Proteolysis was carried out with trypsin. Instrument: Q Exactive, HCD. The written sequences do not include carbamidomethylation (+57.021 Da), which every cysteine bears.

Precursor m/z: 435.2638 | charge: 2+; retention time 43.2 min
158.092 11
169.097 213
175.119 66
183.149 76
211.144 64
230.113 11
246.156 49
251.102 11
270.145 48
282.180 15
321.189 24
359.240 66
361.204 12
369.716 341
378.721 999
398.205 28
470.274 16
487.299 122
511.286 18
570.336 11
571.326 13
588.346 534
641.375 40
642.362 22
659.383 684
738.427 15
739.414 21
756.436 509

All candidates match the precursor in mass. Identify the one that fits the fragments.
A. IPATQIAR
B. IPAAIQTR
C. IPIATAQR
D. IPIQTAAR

A fits best. b and y ion matches: 11 for A, 7 for B, 5 for C and 6 for D.

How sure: firm, 99%
Assignments: y7^2+ 378.721, y6 659.383, y5 588.346, y7 756.436, y7-H2O^2+ 369.716, int. PA 169.097, y4 487.299, a2 183.149, y1 175.119, y3 359.240, b2 211.144, y2 246.156, int. PAT 270.145, y6-H2O 641.375, int. PATQ 398.205, y6-H2O^2+ 321.189, y6-NH3 642.362, y7-NH3 739.414, b5 511.286, y4-NH3 470.274, y7-H2O 738.427, b3 282.180, y5-H2O 570.336, int. TQ 230.113, y1-NH3 158.092